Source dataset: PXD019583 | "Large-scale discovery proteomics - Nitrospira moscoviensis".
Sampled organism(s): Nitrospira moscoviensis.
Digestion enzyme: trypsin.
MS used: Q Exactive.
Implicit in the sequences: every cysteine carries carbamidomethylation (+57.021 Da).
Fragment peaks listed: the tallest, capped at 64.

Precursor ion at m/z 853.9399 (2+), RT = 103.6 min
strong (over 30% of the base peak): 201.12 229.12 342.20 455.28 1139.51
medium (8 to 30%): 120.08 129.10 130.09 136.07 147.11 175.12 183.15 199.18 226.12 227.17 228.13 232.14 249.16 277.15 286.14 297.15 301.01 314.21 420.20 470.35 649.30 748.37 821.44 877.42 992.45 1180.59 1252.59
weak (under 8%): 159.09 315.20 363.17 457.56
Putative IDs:
#1 DILLIFDEVQTGMGR (confident)
PTMs: none
Molecular formula: C75H123N19O24S
Theoretical neutral mass: 1705.8709 Da
Error: -3.3 ppm
Matched intensity: 71%
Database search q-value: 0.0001
Protein's organism: Nitrospira moscoviensis
Precursor neutral mass: 1705.865 Da
Stretches of unproven order: D1-I2, Q10-T11, G12-M13
Fragment matches: y1 175.12; y2 232.14; y4 420.20; y6 649.30; y7 748.37; y8 877.42; y9 992.45; y10 1139.51; y11 1252.59; b2 229.12; b3 342.20; b4 455.28; a2 201.12; a3 314.21; internal-IL-28 199.18; internal-IL 227.17; internal-VQ 228.13; immonium F 120.08